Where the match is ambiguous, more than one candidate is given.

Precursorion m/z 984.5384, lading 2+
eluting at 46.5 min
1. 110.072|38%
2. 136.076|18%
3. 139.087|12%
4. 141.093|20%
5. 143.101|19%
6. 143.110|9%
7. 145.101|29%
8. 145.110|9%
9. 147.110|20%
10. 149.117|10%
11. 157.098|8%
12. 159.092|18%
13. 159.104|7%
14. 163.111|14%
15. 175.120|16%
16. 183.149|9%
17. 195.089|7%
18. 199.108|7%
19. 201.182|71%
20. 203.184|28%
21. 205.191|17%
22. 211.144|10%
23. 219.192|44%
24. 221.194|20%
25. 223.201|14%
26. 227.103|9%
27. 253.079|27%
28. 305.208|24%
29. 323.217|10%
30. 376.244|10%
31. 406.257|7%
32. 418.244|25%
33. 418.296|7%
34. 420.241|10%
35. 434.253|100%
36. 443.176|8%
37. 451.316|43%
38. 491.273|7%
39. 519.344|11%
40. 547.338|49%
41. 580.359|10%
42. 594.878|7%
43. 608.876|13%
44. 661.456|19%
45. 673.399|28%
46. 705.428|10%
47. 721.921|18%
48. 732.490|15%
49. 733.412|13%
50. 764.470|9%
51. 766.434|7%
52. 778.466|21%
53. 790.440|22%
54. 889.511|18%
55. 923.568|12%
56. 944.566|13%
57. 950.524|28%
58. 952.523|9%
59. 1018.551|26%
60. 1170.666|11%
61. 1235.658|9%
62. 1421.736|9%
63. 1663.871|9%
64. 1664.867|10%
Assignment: (itraq8)-EIWGVEPSWEK(itraq8)
Reliability: 0.99
Elemental formula: C78[13C]14H138N20[15N]2O25
Calculated monoisotopic mass: 1967.0614 Da
Backbone bonds with an ion: 9 of 10
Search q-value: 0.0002
Neutral mass: 1967.062 Da
Residues whose order the peaks leave open: P7-S8
Annotation:
1. 110.072|38% n/a
2. 136.076|18% n/a
3. 139.087|12% n/a
4. 141.093|20% n/a
5. 143.101|19% n/a
6. 143.110|9% n/a
7. 145.101|29% n/a
8. 145.110|9% n/a
9. 147.110|20% n/a
10. 149.117|10% n/a
11. 157.098|8% n/a
12. 159.092|18% imm W
13. 159.104|7% n/a
14. 163.111|14% n/a
15. 175.120|16% n/a
16. 183.149|9% n/a
17. 195.089|7% n/a
18. 199.108|7% n/a
19. 201.182|71% n/a
20. 203.184|28% n/a
21. 205.191|17% n/a
22. 211.144|10% n/a
23. 219.192|44% n/a
24. 221.194|20% n/a
25. 223.201|14% n/a
26. 227.103|9% n/a
27. 253.079|27% n/a
28. 305.208|24% n/a
29. 323.217|10% n/a
30. 376.244|10% n/a
31. 406.257|7% a1+
32. 418.244|25% n/a
33. 418.296|7% n/a
34. 420.241|10% n/a
35. 434.253|100% b1+
36. 443.176|8% n/a
37. 451.316|43% y1+
38. 491.273|7% n/a
39. 519.344|11% a2+
40. 547.338|49% b2+
41. 580.359|10% y2+
42. 594.878|7% n/a
43. 608.876|13% n/a
44. 661.456|19% n/a
45. 673.399|28% n/a
46. 705.428|10% a3+
47. 721.921|18% n/a
48. 732.490|15% n/a
49. 733.412|13% b3+
50. 764.470|9% n/a
51. 766.434|7% y3+
52. 778.466|21% n/a
53. 790.440|22% b4+
54. 889.511|18% b5+
55. 923.568|12% n/a
56. 944.566|13% n/a
57. 950.524|28% y5+
58. 952.523|9% n/a
59. 1018.551|26% b6+
60. 1170.666|11% n/a
61. 1235.658|9% y8+
62. 1421.736|9% y9+
63. 1663.871|9% n/a
64. 1664.867|10% n/a

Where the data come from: The sample is from Penaeus vannamei. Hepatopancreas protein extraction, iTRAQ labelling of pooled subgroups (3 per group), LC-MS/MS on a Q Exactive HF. Sample details: material: hepatopancreas; treatment: white spot syndrome virus infection; time: 12 h post infection. The enzyme used for digestion was trypsin. The instrument in this experiment was Q Exactive HF.